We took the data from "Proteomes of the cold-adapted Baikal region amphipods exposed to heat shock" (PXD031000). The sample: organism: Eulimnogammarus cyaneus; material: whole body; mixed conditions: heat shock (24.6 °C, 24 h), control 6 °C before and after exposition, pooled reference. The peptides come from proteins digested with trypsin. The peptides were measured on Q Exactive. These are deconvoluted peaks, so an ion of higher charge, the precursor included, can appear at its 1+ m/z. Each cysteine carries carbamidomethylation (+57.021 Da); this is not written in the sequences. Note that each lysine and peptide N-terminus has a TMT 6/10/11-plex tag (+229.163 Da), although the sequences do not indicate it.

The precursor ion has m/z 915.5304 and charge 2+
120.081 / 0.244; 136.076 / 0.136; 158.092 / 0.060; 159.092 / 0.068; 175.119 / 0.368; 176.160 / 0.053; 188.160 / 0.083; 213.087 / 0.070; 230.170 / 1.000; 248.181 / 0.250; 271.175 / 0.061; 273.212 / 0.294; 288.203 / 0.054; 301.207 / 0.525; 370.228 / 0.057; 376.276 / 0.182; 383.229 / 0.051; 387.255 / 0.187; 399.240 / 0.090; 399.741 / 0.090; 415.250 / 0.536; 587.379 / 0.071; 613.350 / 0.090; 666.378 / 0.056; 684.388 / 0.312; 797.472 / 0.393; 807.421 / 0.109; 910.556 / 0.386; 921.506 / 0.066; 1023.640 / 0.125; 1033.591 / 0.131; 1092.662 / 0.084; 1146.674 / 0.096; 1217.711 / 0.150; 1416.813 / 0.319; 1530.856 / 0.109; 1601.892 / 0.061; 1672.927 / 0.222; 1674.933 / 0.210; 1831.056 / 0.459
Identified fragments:
- 175.119: y1
- 288.203: y2
- 807.421: y7
- 1033.591: y9
- 1146.674: y10
- 1217.711: y11
- 301.207: b1
- 415.250: b2
- 613.350: b4
- 684.388: b5
- 797.472: b6
- 910.556: b7
- 1023.640: b8
- 158.092: y1-NH3
- 271.175: y2-NH3
- 666.378: b5-H2O
- 1092.662: b9-H2O
- 273.212: a1
- 387.255: a2
- 383.229: int(PTAL)
- 230.170: whole tag
Proposed sequence: ANPTALLLSAVMMLR (almost certain)
PTMs: only the fixed ones; Elemental formula: C78[13C]4H145N20[15N]O21S2; Theoretical neutral mass: 1829.0470 Da; Mass error: -0.4 ppm; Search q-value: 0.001; Precursor neutral mass: 1829.046 Da; Residues whose order the peaks leave open: P3-T4, S9-M13